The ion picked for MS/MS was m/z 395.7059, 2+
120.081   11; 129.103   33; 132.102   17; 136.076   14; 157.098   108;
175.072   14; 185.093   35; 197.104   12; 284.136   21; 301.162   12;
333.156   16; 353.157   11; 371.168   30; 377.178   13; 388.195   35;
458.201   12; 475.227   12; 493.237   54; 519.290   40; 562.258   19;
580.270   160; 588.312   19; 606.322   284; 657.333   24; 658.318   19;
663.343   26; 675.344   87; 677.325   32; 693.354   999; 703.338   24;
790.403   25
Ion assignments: y(1)+ at 132.102 | y(5)+ at 519.290 | y(6)+ at 606.322 | y(7)+ at 693.354 | b(2)+ at 185.093 | y(6)-H2O+ at 588.312 | y(7)-H2O+ at 675.344 | a(2)+ at 157.098 | precursor+ at 790.403 | internal SS at 175.072 | internal SGR at 301.162 | internal SSGR at 388.195
Peptide call: PSSGRSSL
Estimated confidence: very strong
Mods: none | Chemical formula: C31H55N11O13 | Precursor error: -1.1 ppm | Bond coverage: 4 of 7 | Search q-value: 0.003 | Protein match: BAG family molecular chaperone regulator 3 (BAG3, O95817) | Protein positions: 189-196 | Organism: Homo sapiens

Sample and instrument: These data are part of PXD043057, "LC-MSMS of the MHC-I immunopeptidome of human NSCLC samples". The sample material stems from Homo sapiens. Experimental condition: material: lung tumor tissue; clinical group: non-small cell lung carcinoma; extract: MHC class I immunoprecipitation (W6/32), eluted peptides. Was there a digestion step? No, the peptides were measured without protease treatment. Data were collected on orbitrap.